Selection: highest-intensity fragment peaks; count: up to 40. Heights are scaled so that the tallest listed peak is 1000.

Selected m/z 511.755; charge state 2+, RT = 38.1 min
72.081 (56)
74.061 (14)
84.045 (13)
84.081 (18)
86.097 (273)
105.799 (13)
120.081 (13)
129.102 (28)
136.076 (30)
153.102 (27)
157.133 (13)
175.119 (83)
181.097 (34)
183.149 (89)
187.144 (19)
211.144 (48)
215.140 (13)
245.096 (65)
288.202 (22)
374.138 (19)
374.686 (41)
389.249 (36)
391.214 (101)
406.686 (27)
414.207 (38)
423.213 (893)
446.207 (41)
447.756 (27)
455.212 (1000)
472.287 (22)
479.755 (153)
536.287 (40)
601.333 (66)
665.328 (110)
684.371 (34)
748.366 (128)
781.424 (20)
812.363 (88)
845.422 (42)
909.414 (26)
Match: LPM[Oxidation]EM[Oxidation]TIR (99%)
Mods: oxidation on M3 and oxidation on M5 | Share of listed intensity explained: 88% | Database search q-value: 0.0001 | Residues the ladder does not order: none
Fragment annotation: y1 (175.119); y2 (288.202); y3 (389.249); y4 (536.287); y5 (665.328); y6 (812.363); y6++ (406.686); y7 (909.414); y7++ (455.212); b2 (211.144); y4-CH4SO (472.287); y5-CH4SO (601.333); y6-CH4SO (748.366); y6-CH4SO++ (374.686); y7-CH4SO (845.422); y7-CH4SO++ (423.213); y7-H2O++ (446.207); a2 (183.149); prec-CH4SO++ (479.755); internal-TI-CO (187.144); internal-TI (215.140); internal-PM[Oxidation] (245.096); internal-PM[Oxidation]E (374.138); T immonium (74.061); E-H2O immonium (84.045); L/I immonium (86.097)

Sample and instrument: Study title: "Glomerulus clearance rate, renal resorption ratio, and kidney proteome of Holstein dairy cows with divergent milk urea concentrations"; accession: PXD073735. The sample was sourced from Bos taurus. The sample: strain: German Holstein; material: kidney cortex and medulla; medium: total mixed ration, 15% crude protein. The proteins were cleaved with trypsin. The instrument was Q Exactive HF.